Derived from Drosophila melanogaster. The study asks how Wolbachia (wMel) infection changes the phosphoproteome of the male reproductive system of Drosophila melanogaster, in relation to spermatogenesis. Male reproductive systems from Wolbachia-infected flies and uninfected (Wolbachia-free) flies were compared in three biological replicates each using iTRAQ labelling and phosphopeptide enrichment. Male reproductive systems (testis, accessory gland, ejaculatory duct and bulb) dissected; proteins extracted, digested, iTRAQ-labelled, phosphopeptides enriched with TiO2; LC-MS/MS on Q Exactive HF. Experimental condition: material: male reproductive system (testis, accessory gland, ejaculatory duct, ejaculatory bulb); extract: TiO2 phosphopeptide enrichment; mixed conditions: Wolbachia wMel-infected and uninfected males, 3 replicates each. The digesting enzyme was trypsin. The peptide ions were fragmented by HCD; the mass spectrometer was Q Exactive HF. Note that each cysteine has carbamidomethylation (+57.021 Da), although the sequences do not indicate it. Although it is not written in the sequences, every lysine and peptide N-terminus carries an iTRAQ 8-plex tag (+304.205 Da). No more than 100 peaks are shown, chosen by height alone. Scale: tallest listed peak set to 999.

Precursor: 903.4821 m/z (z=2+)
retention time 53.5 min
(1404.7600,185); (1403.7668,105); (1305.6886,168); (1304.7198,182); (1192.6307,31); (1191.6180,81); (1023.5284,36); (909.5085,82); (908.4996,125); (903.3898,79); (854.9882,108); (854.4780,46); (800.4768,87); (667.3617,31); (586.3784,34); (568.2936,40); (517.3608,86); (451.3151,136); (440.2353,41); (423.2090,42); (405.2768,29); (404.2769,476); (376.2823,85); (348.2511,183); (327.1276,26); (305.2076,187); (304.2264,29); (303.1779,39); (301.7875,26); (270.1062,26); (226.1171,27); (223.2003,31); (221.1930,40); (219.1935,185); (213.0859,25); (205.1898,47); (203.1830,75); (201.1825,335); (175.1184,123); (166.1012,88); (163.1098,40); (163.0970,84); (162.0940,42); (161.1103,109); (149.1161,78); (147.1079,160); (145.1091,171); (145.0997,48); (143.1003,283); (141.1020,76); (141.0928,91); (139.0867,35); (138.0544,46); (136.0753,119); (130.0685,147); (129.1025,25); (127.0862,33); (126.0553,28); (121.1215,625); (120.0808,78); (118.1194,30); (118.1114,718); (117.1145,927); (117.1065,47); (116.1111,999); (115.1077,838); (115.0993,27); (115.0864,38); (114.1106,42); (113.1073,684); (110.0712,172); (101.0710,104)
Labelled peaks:
y1 +R	175.1184
y2 +Q	303.1779
y3 +H	440.2353
y4 +Q	568.2936
y5 +V	667.3617
y7 +QI	908.4996
y8 +D	1023.5284
b1 +V	404.2769
b2 +L	517.3608
y3-NH3	423.2090
y10-H3PO4	1191.6180
b5-H3PO4	800.4768
a1	376.2823
immonium Q	101.0710
immonium H	110.0712
reporter	113.1073
reporter	114.1106
reporter	115.1077
reporter	116.1111
reporter	117.1065
reporter	117.1145
reporter	118.1114
reporter	118.1194
reporter	121.1215
b1 isotope	405.2768
y7 isotope	909.5085
y10-H3PO4 isotope	1192.6307
Putative IDs: {"VLS[Phospho]VDQIVQHQR": "99%"}
Elemental formula: C68[13C]7H129N23[15N]O25P | Error: -0.4 ppm | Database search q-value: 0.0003 | Source protein: RBR-type E3 ubiquitin transferase (Dmel\CG12362, Q9VT94) | Species: Drosophila melanogaster | Observed mass: 1804.950 Da